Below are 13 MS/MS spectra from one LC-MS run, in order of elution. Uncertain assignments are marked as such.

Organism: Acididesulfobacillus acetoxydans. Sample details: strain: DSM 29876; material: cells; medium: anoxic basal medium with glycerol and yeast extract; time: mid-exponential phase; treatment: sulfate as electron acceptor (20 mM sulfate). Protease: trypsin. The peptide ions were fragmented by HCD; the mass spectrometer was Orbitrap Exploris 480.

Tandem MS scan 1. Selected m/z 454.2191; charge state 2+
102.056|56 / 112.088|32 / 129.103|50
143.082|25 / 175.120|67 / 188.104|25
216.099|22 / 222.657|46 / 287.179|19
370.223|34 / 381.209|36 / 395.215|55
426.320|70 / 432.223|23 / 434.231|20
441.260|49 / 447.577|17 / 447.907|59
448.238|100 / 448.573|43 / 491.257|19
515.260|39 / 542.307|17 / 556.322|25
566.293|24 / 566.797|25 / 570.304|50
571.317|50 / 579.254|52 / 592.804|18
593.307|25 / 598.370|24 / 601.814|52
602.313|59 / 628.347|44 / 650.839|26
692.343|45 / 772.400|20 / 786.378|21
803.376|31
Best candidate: NTLM[Oxidation]QER
Match probability: 0.98
Modifications: oxidation on M4
Theoretical neutral mass: 906.4229 Da
Peaks accounted for: {"y1": 175.120, "imm. E": 102.056, "y4": 579.254, "y5": 692.343, "y5-CH4SO": 628.347, "y4-CH4SO": 515.260, "imm. R-NH3": 112.088, "a2": 188.104, "y3": 432.223, "b2": 216.099}
Likely co-fragmented peptide: RAAAAESEELRR, charge 3, m/z 453.58; its peaks: b4 370.223, b5 441.260, b6 570.304, b8 786.378

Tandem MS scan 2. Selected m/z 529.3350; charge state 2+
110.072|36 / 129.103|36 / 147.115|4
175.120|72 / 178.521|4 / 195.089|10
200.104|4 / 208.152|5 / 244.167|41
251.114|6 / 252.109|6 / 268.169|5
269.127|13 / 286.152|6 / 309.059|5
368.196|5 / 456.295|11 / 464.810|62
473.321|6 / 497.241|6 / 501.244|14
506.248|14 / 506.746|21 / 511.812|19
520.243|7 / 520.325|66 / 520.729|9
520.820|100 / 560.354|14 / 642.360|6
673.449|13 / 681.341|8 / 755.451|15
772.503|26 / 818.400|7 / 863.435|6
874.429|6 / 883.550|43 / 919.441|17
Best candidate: ERVISGLKR
Match probability: 0.90
Modifications: none
Theoretical neutral mass: 1056.6404 Da
Peaks accounted for: {"precursor-NH3++": 520.820, "y1": 175.120, "precursor-H2O++": 520.325, "y8++": 464.810, "b8": 883.550, "y7": 772.503, "b7": 755.451, "y5": 560.354, "y6": 673.449, "b2-NH3": 269.127, "y4-NH3": 456.295, "b2": 286.152, "b6": 642.360, "y4": 473.321, "b3-NH3": 368.196}

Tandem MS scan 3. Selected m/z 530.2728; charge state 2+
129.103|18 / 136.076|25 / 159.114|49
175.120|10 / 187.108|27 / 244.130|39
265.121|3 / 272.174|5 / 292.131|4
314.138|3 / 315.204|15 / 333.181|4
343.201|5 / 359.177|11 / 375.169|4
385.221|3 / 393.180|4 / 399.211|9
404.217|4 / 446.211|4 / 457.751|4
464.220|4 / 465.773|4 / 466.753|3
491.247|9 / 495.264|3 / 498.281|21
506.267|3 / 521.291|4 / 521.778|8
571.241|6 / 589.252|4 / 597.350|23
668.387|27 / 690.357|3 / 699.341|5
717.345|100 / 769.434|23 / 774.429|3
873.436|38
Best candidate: SVGVPESAGEK
Match probability: 0.99
Modifications: none
Theoretical neutral mass: 1058.5244 Da
Peaks accounted for: {"y7": 717.345, "a2": 159.114, "b3": 244.130, "y9": 873.436, "b2": 187.108, "y1-H2O": 129.103, "a4": 315.204, "y7++": 359.177, "y5": 491.247, "internal-PESAGE": 571.241, "y7-H2O": 699.341, "b4": 343.201, "y3": 333.181, "y4": 404.217, "internal-PES": 314.138}
Likely co-fragmented peptide: AGYTAVVSHR, charge 2, m/z 530.78; its peaks: y1 175.120, b3 292.131, b4 393.180, y3 399.211, b5 464.220, y4 498.281, y5 597.350, y6 668.387, y7 769.434

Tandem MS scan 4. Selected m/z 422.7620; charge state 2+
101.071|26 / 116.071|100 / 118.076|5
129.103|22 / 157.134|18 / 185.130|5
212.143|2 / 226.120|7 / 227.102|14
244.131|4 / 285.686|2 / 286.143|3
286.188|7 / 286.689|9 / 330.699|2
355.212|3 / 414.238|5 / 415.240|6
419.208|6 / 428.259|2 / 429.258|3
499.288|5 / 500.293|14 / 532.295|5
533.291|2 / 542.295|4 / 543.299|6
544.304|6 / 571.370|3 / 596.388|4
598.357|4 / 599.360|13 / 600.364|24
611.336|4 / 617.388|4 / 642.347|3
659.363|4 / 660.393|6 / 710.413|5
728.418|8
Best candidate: AIKIPM[Oxidation]R
Match probability: 0.90
Modifications: oxidation on M6
Theoretical neutral mass: 843.5000 Da
Peaks accounted for: {"a2": 157.134, "y5": 660.393, "y3": 419.208, "y4": 532.295, "b2": 185.130, "y5-CH4SO": 596.388, "y3-CH4SO": 355.212, "y5++": 330.699}

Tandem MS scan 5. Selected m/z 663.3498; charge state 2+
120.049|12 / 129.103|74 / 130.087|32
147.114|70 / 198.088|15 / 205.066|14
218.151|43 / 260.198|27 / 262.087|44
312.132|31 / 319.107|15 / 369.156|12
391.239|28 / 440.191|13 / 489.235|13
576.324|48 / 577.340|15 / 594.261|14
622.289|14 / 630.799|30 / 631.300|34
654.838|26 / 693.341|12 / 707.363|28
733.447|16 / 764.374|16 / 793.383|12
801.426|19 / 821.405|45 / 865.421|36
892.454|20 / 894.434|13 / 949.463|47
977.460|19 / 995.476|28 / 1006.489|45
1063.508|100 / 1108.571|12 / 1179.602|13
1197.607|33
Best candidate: KGDYESITTIAK
Match probability: 0.90
Modifications: none
Theoretical neutral mass: 1324.6874 Da
Peaks accounted for: {"y1-H2O": 129.103, "y1": 147.114, "y2": 218.151, "y11": 1197.607, "y1-NH3": 130.087, "b9": 995.476, "precursor-NH3++": 654.838, "b9-H2O": 977.460, "y7": 733.447, "b8": 894.434, "b9-H2O++": 489.235, "b11": 1179.602, "b7": 793.383, "b10": 1108.571}
Likely co-fragmented peptide: GGM[Oxidation]GGGANMGQMLK, charge 2, m/z 662.80; its peaks: y2 260.198, b3 262.087, b4 319.107, y3 391.239, y5 576.324, y6 707.363, y7 821.405, y9 949.463, y10 1006.489, y11 1063.508

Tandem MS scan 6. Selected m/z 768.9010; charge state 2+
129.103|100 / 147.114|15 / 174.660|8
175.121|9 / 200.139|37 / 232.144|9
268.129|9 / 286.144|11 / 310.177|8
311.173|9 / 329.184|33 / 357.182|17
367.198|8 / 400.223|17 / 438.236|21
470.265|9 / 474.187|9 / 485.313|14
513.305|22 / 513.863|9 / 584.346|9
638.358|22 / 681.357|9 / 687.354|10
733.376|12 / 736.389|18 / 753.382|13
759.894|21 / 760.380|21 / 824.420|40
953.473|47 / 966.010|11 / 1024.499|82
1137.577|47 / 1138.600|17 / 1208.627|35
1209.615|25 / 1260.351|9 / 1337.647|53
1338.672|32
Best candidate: AKEALAEADTVAGYK
Match probability: 0.99
Modifications: none
Theoretical neutral mass: 1535.7831 Da
Peaks accounted for: {"y1-H2O": 129.103, "y10": 1024.499, "y13": 1337.647, "y9": 953.473, "y11": 1137.577, "y8": 824.420, "b2": 200.139, "y12": 1208.627, "b3": 329.184, "b13-H2O": 1209.615, "b5": 513.305, "y6": 638.358, "precursor-H2O++": 759.894, "precursor-NH3++": 760.380, "y4": 438.236, "b4": 400.223, "y1": 147.114, "a5": 485.313, "y7": 753.382, "y14++": 733.376, "b3-H2O": 311.173, "b6": 584.346, "y2": 310.177, "y3": 367.198}

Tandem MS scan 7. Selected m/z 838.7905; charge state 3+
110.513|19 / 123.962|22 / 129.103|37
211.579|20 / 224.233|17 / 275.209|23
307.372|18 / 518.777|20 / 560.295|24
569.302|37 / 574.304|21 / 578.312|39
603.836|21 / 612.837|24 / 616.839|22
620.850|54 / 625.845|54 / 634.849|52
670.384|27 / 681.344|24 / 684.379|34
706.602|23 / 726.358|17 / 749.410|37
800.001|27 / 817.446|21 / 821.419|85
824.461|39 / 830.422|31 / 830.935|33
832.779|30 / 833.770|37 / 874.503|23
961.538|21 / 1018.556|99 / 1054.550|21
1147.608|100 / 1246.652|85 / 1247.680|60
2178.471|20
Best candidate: [Gln->pyro-Glu]-QVRVTKEETTIVEGSGQTAEIKK
Match probability: 0.90
Modifications: cyclisation to pyroglutamate on the N-terminus
Theoretical neutral mass: 2513.3337 Da
Peaks accounted for: {"y11": 1147.608, "y10": 1018.556, "y12": 1246.652, "b11-H2O++": 625.845, "b11++": 634.849, "b10++": 578.312, "b7": 824.461, "y1-H2O": 129.103, "b10-H2O++": 569.302, "b12++": 684.379, "precursor-H2O+++": 832.779, "y8": 874.503, "y2": 275.209, "y11++": 574.304, "b9": 1054.550, "y9": 961.538, "b9-H2O++": 518.777}

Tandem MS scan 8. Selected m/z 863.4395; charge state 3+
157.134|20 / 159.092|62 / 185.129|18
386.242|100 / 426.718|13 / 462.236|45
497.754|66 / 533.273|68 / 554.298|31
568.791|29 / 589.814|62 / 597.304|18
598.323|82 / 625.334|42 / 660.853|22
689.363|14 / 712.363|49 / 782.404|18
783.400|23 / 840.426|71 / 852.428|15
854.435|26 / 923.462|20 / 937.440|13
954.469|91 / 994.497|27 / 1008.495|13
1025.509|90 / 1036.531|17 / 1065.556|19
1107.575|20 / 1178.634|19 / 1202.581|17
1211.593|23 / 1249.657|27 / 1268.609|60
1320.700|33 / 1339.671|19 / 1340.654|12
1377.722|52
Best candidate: LAPDGRTEPVAAAAGWANGANPDPAAK
Match probability: 0.99
Modifications: none
Theoretical neutral mass: 2587.2779 Da
Peaks accounted for: {"y4": 386.242, "y10": 954.469, "y11": 1025.509, "y6": 598.323, "b8": 840.426, "b12++": 589.814, "imm. W": 159.092, "y13": 1268.609, "b15": 1377.722, "y7": 712.363, "b13++": 625.334, "b14": 1320.700, "b11++": 554.298, "b13": 1249.657, "y12": 1211.593, "y8": 783.400, "b14++": 660.853, "b11": 1107.575, "a2": 157.134, "b12": 1178.634, "b2": 185.129, "b16++": 782.404, "y25++": 1202.581, "b15++": 689.363, "y10-NH3": 937.440}

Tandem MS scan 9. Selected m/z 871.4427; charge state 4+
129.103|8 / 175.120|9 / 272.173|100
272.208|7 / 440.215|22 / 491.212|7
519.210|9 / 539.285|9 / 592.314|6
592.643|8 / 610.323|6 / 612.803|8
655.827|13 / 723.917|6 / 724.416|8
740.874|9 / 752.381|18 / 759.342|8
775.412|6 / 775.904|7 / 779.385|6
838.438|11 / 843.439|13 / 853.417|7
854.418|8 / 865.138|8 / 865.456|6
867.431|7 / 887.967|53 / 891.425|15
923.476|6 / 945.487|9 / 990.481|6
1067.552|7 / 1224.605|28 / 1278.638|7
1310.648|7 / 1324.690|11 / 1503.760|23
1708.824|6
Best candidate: GATEADRAVPVNEVALDPGAGPAPQADLDAKVDPR
Match probability: 0.90
Modifications: none
Theoretical neutral mass: 3481.7437 Da
Peaks accounted for: {"y2": 272.173, "y18++": 887.967, "internal-PVNE": 440.215, "b13++": 655.827, "y12": 1324.690, "internal-PVNEV": 539.285, "y19++": 945.487, "y1": 175.120, "b15++": 740.874, "b9-NH3": 854.418, "y18+++ M+1": 592.643, "b11": 1067.552, "b9-H2O": 853.417, "b13": 1310.648, "y15++": 775.412, "b17": 1708.824, "y18+++": 592.314, "internal-PVNEVA": 610.323, "b19-NH3++": 923.476}

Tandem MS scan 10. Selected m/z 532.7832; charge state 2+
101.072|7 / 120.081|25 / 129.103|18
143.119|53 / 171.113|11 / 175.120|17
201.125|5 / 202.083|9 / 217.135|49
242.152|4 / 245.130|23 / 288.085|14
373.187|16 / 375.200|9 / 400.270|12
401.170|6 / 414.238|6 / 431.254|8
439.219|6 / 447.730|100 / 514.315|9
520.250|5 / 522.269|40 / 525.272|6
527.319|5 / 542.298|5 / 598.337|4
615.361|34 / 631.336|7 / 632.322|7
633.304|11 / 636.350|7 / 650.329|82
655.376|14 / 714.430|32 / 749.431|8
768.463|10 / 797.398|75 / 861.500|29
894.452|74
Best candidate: GIPFQFAER
Match probability: 0.99
Modifications: none
Theoretical neutral mass: 1063.5451 Da
Peaks accounted for: {"y7++": 447.730, "y5": 650.329, "y6": 797.398, "y7": 894.452, "a2": 143.119, "internal-PF-CO": 217.135, "y4": 522.269, "imm. F": 120.081, "internal-PF": 245.130, "y1": 175.120, "internal-PFQ": 373.187, "y5-NH3": 633.304, "b2": 171.113, "y3": 375.200, "imm. Q": 101.072, "y5-H2O": 632.322, "y7-NH3++": 439.219}
Likely co-fragmented peptide: LGDKIQLVGDDLFVTNPKR, charge 4, m/z 532.80; its peaks: y3 400.270, b4 414.238, y4 514.315, b5 527.319, y5 615.361, b6 655.376, y6 714.430, b7 768.463, y7 861.500

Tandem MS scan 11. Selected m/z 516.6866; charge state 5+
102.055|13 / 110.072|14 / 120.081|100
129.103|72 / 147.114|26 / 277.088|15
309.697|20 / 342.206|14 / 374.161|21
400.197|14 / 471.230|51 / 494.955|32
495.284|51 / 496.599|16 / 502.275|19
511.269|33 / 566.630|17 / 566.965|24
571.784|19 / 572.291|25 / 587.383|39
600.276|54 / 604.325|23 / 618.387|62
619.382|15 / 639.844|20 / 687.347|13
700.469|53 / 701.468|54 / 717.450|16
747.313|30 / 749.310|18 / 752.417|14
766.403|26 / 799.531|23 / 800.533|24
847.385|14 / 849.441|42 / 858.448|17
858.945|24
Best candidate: KTPKLDELEHGPWPSFVTEIKK
Match probability: 0.90
Modifications: none
Theoretical neutral mass: 2578.3795 Da
Peaks accounted for: {"imm. F": 120.081, "y1-H2O": 129.103, "y5": 618.387, "b15-H2O++": 849.441, "b13+++": 511.269, "y1": 147.114, "b13++": 766.403, "b15++ M+1": 858.945, "y5++": 309.697, "b15++": 858.448, "y6": 717.450, "b6++": 342.206, "imm. H": 110.072, "imm. E": 102.055}
Likely co-fragmented peptide: RGDAAEM[Oxidation]VLVELVK, charge 3, m/z 515.95; its peaks: b4 400.197, y5 587.383, b6 600.276, y6 700.469, b7 747.313, y7 799.531

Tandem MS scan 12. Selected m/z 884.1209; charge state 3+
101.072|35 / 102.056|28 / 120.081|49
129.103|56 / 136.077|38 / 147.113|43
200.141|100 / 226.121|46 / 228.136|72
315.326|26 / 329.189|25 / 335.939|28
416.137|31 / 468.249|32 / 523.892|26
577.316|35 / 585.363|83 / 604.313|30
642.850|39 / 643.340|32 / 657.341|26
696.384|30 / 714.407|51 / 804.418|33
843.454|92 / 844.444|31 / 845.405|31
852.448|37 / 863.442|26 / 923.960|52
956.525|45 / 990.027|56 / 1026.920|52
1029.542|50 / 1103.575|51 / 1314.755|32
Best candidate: NIGYGVVTPQLEEM[Oxidation]FLEEPELVK
Match probability: 0.90
Modifications: oxidation on M14
Theoretical neutral mass: 2649.3248 Da
Peaks accounted for: {"a2": 200.141, "y7": 843.454, "y5": 585.363, "b2": 228.136, "y1-H2O": 129.103, "y15++": 923.960, "y6": 714.407, "b10": 1029.542, "imm. F": 120.081, "internal-PQ": 226.121, "y8": 956.525, "y1": 147.113, "imm. Y": 136.077, "imm. Q": 101.072, "b8": 804.418, "internal-PQLE": 468.249, "b6": 604.313, "y6-H2O": 696.384, "imm. E": 102.056}

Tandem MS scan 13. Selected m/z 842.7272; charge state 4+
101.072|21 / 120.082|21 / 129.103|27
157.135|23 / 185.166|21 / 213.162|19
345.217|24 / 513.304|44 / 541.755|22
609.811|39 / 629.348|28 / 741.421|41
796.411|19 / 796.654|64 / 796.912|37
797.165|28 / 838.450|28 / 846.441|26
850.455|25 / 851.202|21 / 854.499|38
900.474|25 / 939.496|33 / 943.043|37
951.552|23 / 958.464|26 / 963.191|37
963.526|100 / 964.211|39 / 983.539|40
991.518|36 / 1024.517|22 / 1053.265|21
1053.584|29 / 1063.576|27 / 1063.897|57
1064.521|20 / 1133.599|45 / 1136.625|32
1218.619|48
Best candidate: QGNKLVLTVGKSHPVELTPSEGIEIEVPAPTK
Match probability: 0.60
Peaks accounted for: {"y5": 513.304, "y7": 741.421, "y9": 983.539, "b8": 854.499, "b18-NH3++": 943.043, "b22++": 1136.625, "precursor-NH3++++": 838.450, "y20-NH3++": 1063.576, "y1-H2O": 129.103, "y3": 345.217, "b18++": 951.552, "a1": 101.072}